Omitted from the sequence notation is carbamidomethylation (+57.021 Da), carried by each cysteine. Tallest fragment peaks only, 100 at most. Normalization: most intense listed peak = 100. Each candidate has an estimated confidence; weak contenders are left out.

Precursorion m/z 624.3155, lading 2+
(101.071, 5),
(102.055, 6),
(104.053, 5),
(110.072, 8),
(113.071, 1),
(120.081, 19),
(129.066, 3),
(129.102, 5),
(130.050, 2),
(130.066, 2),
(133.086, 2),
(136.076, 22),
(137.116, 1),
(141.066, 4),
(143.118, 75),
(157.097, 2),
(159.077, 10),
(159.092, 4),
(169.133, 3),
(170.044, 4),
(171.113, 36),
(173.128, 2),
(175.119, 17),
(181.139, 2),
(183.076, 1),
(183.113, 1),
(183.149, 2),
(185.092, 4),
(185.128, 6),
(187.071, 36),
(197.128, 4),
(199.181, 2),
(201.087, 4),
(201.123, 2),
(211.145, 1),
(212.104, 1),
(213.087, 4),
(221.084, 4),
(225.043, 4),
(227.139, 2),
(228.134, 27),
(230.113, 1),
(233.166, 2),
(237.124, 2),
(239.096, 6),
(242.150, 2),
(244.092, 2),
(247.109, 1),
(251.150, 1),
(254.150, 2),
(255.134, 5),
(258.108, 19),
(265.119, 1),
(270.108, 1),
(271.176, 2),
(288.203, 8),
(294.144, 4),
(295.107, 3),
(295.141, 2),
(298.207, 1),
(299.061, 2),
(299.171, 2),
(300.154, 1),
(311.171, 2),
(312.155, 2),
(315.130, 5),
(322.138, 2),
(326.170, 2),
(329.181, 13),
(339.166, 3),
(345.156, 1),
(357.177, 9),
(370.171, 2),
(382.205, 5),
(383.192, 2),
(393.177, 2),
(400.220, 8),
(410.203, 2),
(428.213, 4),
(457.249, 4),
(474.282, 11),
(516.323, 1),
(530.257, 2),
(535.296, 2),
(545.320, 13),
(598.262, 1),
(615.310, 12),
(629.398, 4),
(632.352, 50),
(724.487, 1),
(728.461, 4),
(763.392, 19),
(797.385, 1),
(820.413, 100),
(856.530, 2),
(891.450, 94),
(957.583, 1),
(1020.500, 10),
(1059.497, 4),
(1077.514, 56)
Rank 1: GLGEAGMSAWLR (0.99)
PTMs: none
Chemical formula: C54H86N16O16S
Monoisotopic mass: 1246.6128 Da
Mass error: +2.9 ppm
Matched intensity: 78%
Bond coverage: 10 of 11
From protein: Phosphatidylinositol 3,4,5-trisphosphate 5-phosphatase 2 (INPPL1, O15357)
Residues: 1195-1206
Organism: Homo sapiens
Measured neutral mass: 1246.616 Da
Residues whose order the peaks leave open: G1-L2
Assigned peaks:
* 101.071 = int AG-CO
* 102.055 = imm E
* 104.053 = imm M
* 129.066 = int AG
* 141.066 = int SA-H2O
* 143.118 = a2
* 159.077 = int SA
* 159.092 = imm W
* 171.113 = b2
* 175.119 = y1
* 183.076 = int EA-H2O
* 187.071 = int GE
* 201.087 = int EA
* 228.134 = b3
* 258.108 = int GEA
* 271.176 = y2-NH3
* 288.203 = y2
* 300.154 = int LGE
* 315.130 = int GEAG
* 329.181 = a4
* 339.166 = b4-H2O
* 345.156 = int SAW
* 357.177 = b4
* 400.220 = a5
* 410.203 = b5-H2O
* 428.213 = b5
* 474.282 = y3
* 530.257 = y10-H2O(2+)
* 545.320 = y4
* 598.262 = b7-H2O
* 615.310 = parent-H2O(2+)
* 632.352 = y5
* 763.392 = y6
* 820.413 = y7
* 891.450 = y8
* 1020.500 = y9
* 1059.497 = y10-H2O
* 1077.514 = y10

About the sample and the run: Sample: Homo sapiens. Experimental condition: extract: diGly (K-epsilon-GG) ubiquitin remnant enrichment; method: triplex SILAC (light/medium/heavy), basic reversed-phase fractionation, Q Exactive; silac mix: light DMSO, medium lenalidomide 1 uM, heavy lenalidomide 10 uM; fraction: 4. Fragmentation used: HCD.